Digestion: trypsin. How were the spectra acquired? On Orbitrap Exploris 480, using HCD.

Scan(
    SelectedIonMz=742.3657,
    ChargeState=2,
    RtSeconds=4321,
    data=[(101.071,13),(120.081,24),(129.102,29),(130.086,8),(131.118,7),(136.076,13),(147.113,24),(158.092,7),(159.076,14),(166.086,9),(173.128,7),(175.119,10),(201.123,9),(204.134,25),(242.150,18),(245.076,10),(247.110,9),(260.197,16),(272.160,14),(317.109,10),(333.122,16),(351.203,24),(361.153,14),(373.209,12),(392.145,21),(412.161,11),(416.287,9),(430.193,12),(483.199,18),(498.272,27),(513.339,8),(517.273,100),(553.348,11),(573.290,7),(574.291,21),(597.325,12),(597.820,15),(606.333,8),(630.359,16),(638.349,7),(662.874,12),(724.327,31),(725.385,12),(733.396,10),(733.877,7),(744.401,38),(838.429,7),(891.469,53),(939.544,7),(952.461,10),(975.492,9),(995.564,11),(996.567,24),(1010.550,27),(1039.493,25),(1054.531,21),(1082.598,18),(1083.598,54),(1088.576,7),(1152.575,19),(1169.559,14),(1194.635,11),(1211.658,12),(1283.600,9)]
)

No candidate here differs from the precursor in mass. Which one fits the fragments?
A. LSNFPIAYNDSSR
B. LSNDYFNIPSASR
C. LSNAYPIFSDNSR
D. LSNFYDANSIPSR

Option B: LSNDYFNIPSASR. Matched b and y ions: 4 for A, 10 for B, 4 for C and 5 for D.

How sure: 99%
Peak identities: 175.119: y1, 517.273: y5, 630.359: y6, 744.401: y7, 891.469: y8, 1054.531: y9, 1169.559: y10, 1283.600: y11, 201.123: b2, 430.193: b4, 158.092: y1-NH3, 173.128: a2, 317.109: internal SND, 120.081: imm. F, 136.076: imm. Y
Probably mixed in: NAM[Oxidation]LSNM[Oxidation]AC[Carbamidomethyl]SLIK/2 at m/z 742.85, with 147.113: y1, 260.197: y2, 333.122: b3, 952.461: y8, 1039.493: y9, 1152.575: y10